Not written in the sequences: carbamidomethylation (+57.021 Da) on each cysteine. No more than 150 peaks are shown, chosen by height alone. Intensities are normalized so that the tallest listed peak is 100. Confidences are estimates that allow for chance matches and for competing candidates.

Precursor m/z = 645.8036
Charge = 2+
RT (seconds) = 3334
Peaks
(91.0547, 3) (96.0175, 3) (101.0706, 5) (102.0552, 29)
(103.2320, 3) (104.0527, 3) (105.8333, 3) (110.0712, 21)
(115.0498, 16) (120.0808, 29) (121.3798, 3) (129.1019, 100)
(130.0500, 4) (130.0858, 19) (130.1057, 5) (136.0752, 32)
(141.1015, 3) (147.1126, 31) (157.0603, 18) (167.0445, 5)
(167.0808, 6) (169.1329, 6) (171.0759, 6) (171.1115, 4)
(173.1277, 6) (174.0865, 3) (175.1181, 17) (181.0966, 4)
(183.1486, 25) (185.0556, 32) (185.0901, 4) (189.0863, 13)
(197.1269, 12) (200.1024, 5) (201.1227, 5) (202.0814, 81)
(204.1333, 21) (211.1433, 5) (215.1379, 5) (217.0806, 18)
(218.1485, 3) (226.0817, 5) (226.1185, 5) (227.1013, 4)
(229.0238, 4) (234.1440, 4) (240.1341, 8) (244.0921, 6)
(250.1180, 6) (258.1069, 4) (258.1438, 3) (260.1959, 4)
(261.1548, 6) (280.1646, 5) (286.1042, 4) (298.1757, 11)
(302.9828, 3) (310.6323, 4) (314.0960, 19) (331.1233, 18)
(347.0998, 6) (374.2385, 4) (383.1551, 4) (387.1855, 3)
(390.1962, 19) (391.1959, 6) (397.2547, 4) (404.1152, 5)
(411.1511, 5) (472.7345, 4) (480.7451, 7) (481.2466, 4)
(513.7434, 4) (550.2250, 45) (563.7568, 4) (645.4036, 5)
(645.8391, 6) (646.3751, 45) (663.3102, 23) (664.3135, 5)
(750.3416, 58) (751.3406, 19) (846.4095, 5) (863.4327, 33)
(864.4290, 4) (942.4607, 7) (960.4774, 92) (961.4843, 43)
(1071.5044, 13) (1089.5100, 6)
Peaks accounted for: imm E = 102.0552; y1-H2O = 129.1019; y1-NH3 = 130.0858; y1-H2O iso1 = 130.1057; y1 = 147.1126; int LS-CO = 173.1277; a2 = 174.0865; int PL-CO = 183.1486; b2-NH3 = 185.0556; int LS = 201.1227; b2 = 202.0814; y2 = 204.1333; int PL = 211.1433; int NE-H2O = 226.0817; int EP = 227.1013; int NE = 244.0921; int PLS-H2O = 280.1646; int PLS = 298.1757; b3-NH3 = 314.0960; b3 = 331.1233; int CGE = 347.0998; y4 = 390.1962; y4 iso1 = 391.1959; b4-NH3 = 411.1511; y9(2+) = 480.7451; y9(2+) iso1 = 481.2466; y5 = 550.2250; y6 = 663.3102; y6 iso1 = 664.3135; y7 = 750.3416; y7 iso1 = 751.3406; y8 = 863.4327; y8 iso1 = 864.4290; y9-H2O = 942.4607; y9 = 960.4774; y9 iso1 = 961.4843; y10-H2O = 1071.5044; y10 = 1089.5100
Putative peptide: SNEPLSLCGEGK (99%)
Modified residues: only the fixed ones
Elemental formula: C52H87N15O21S
Calculated mass: 1289.5922 Da
Mass error: +0.4 ppm
Share of listed intensity explained: 67%
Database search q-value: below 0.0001
Precursor neutral mass: 1289.593 Da

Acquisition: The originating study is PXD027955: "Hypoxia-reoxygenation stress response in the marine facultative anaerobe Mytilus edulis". Taxon: Mytilus edulis. Recorded for this sample: material: digestive gland mitochondria; extract: phosphoprotein enrichment; treatment: hypoxia-reoxygenation (10 min anoxia, 15 min reoxygenation). Peptides were produced with trypsin as the protease. Which instrument? Q Exactive.